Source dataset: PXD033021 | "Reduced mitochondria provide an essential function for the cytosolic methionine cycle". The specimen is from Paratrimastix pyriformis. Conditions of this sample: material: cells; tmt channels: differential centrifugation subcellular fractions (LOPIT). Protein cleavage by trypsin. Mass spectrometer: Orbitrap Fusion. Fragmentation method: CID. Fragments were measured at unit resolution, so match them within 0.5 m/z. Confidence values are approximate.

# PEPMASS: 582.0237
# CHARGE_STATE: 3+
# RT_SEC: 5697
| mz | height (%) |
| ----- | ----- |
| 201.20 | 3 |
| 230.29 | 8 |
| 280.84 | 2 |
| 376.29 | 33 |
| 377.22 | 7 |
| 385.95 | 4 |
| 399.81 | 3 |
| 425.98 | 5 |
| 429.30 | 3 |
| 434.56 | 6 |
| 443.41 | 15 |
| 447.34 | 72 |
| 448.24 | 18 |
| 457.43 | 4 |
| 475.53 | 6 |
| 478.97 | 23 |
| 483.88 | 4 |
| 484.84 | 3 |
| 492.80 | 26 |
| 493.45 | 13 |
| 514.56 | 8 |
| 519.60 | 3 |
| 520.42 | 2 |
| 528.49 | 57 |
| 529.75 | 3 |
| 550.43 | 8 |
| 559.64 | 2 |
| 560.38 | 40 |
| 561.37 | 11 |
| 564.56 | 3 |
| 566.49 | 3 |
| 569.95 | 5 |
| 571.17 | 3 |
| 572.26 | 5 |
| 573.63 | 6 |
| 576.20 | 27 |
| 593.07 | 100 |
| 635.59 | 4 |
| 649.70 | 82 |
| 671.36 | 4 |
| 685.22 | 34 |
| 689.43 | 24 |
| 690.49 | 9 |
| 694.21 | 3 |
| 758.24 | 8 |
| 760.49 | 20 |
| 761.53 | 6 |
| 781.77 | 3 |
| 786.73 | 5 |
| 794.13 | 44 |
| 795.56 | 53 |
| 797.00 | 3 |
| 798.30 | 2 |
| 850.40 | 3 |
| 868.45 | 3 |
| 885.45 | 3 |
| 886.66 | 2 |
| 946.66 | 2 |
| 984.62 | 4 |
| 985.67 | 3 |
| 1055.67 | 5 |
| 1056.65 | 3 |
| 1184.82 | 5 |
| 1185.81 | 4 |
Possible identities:
#1 [TMT6plex]-ARPLMSVAELAK[TMT6plex] 0.99
Theoretical neutral mass: 1743.0483 Da
Bond coverage: 8 of 11
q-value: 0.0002
Protein: RNA helicase (PAPYR_702, A0ABQ8UW72)
Organism: Paratrimastix pyriformis
Residues the ladder does not order: A1-R2, P3-M5
Labelled peaks: b9(2+) 593.07; b10(2+) 649.70; y2 447.34; b8(2+) 528.49; y3 560.38; b11(2+) 685.22; y1 376.29; p-18(3+) 576.20; b7(2+) 492.80; y4 689.43; y5 760.49; y2 isotope 448.24; b6(2+) 443.41; y3 isotope 561.37; y4 isotope 690.49; y1 isotope 377.22; y5 isotope 761.53; b9 1184.82; b8 1055.67; b7 984.62; b9 isotope 1185.81; b2 457.43; b5(2+) 399.81; b7 isotope 985.67; b8 isotope 1056.65; b6 885.45; y7 946.66